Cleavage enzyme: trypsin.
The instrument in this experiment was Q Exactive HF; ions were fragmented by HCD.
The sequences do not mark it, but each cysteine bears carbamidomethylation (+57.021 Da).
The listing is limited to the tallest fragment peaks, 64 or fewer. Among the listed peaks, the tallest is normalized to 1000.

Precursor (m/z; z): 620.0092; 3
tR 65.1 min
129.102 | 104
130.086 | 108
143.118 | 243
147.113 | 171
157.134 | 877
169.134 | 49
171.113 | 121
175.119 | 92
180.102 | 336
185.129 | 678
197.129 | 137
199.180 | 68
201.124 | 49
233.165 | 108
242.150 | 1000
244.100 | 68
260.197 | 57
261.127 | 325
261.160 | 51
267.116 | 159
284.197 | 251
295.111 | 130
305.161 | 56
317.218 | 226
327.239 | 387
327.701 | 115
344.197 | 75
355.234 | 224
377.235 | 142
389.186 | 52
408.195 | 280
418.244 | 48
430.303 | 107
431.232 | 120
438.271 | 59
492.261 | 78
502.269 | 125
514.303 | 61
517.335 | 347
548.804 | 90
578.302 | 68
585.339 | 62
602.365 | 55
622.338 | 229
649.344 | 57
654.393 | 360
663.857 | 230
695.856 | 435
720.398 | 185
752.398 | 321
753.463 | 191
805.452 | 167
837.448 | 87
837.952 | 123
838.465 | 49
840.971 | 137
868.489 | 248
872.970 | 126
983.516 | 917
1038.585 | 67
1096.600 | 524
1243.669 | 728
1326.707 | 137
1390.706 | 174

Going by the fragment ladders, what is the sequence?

The precursor, m/z 620.0092 with charge state 3+, has neutral mass 1857.006 Da.

y ions, from the C-terminus, starting at water plus a proton (19.018):
y1 147.113: +128.095 = K
y2 260.197: +113.084 = L/I
y3 317.218: +57.021 = G
y4 430.303: +113.085 = L/I
y5 517.335: +87.032 = S
y6 654.393: +137.058 = H
y7 753.463: +99.070 = V
y8 868.489: +115.026 = D
y9 983.516: +115.027 = a mass that would fit D
y10 1096.600: +113.084 = L/I
y11 1243.669: +147.069 = F
y12 1390.706: +147.037 = M(+15.99)
Step from the last y ion to MH+: 467.31 = residues left unassigned

b series (read from the N-terminus; start 1.007, a proton):
b2 185.129: +184.122 = a gap that could be A + L/I
b3 242.150: +57.021 = G
b4 355.234: +113.084 = L/I

From b 355.234, y 1390.706 and the neutral mass: 113.08 = L/I

From these steps alone: [184.122 Da]GLLM(ox)FL[115.027 Da]DVHSLGLK. L = Leu or Ile.

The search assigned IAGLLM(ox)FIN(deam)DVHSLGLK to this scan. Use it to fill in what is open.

184.122 = IA (calculated 184.121)
115.027 = N(deam) (calculated 115.027)
Its calculated mass is 1857.007 Da, and the precursor gives 1857.006.

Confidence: 99%
Peak labels:
m/z 147.113: y1
m/z 260.197: y2
m/z 317.218: y3
m/z 430.303: y4
m/z 517.335: y5
m/z 654.393: y6
m/z 327.701: y6++
m/z 753.463: y7
m/z 377.235: y7++
m/z 868.489: y8
m/z 983.516: y9
m/z 492.261: y9++
m/z 1096.600: y10
m/z 548.804: y10++
m/z 1243.669: y11
m/z 622.338: y11++
m/z 1390.706: y12
m/z 695.856: y12++
m/z 752.398: y13++
m/z 837.448: y15++
m/z 872.970: y16++
m/z 185.129: b2
m/z 242.150: b3
m/z 355.234: b4
m/z 129.102: y1-H2O
m/z 130.086: y1-NH3
m/z 1326.707: y12-CH4SO
m/z 663.857: y12-CH4SO++
m/z 720.398: y13-CH4SO++
m/z 805.452: y15-CH4SO++
m/z 840.971: y16-CH4SO++
m/z 157.134: a2
m/z 327.239: a4
m/z 143.118: int GL-CO
m/z 171.113: int GL
m/z 201.124: int SL
m/z 233.165: int FI-CO
m/z 261.127: int LM(ox)
m/z 261.160: int FI
m/z 267.116: int M(ox)F-CO
m/z 284.197: int GLL
m/z 295.111: int M(ox)F
m/z 408.195: int LM(ox)F
m/z 431.232: int GLLM(ox)
m/z 837.952: y15++ 13C